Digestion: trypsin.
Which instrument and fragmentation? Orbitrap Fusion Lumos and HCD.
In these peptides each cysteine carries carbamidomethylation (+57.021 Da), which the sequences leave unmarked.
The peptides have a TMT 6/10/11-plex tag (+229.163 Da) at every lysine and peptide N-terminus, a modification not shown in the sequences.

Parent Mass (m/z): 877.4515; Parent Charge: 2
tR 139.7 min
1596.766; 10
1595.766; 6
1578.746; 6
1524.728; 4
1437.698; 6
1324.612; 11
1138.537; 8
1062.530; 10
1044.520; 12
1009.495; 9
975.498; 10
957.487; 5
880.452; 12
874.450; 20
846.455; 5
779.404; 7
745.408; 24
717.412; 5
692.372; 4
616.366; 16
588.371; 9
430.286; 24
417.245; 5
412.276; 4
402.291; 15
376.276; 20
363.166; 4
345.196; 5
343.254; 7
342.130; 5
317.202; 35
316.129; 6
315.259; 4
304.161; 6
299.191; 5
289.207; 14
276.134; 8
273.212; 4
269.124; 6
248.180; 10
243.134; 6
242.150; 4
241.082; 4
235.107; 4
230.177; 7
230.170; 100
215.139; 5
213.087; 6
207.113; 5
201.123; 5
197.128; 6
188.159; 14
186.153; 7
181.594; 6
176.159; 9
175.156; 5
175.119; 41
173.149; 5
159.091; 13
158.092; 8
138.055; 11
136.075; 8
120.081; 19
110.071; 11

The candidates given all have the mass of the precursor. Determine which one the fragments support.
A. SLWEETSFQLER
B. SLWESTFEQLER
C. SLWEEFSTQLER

Candidate A. Count the b and y ions that match: 17 for A, 11 for B and 13 for C.

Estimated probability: 99%
Peak identities: 230.170 cleaved tag; 175.119 y1+; 317.202 b1+; 430.286 b2+; 745.408 b4+; 874.450 b5+; 120.081 immonium F; 616.366 b3+; 402.291 a2+; 289.207 a1+; 159.091 immonium W; 880.452 y7+; 1044.520 b7-H2O+; 1324.612 y10+; 1062.530 b7+; 975.498 b6+; 1009.495 y8+; 588.371 a3+; 1138.537 y9+; 276.134 int FQ; 158.092 y1-NH3+; 779.404 y6+; 304.161 y2+; 243.134 int LE; 1437.698 y11+; 316.129 int WE; 846.455 a5+; 717.412 a4+; 957.487 b6-H2O+; 207.113 int SF-CO; 215.139 int LE-CO; 417.245 y3+; 412.276 b2-H2O+; 242.150 int QL; 363.166 int SFQ; 235.107 int SF; 692.372 y5+